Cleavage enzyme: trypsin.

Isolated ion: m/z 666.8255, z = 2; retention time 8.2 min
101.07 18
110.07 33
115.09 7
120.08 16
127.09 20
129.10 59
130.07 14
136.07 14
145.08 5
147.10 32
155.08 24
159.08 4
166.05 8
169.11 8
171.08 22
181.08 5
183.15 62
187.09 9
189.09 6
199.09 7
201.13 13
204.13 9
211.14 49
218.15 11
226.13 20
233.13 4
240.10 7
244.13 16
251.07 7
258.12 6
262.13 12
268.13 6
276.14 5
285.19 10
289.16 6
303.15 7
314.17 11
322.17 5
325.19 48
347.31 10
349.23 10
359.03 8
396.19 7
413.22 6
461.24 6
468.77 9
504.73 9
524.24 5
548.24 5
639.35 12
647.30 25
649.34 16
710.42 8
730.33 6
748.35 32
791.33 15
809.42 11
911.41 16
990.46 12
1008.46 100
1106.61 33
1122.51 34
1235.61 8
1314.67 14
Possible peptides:
1) PLNPYTGEQSAR (prob. 90%)
Monoisotopic mass: 1331.6470 Da
Mass error: -7.9 ppm
Neutral mass: 1331.636 Da
Order taken from the database: G7-E8, Q9-R12
Fragment annotation: imm Y at 136.07 | a2 at 183.15 | b2 at 211.14 | b3 at 325.19 | y4 at 461.24 | y9^2 at 504.73 | y6 at 647.30 | y7-H2O at 730.33 | y7 at 748.35 | y8 at 911.41 | y9-H2O at 990.46 | y9 at 1008.46 | y10 at 1122.51 | y11 at 1235.61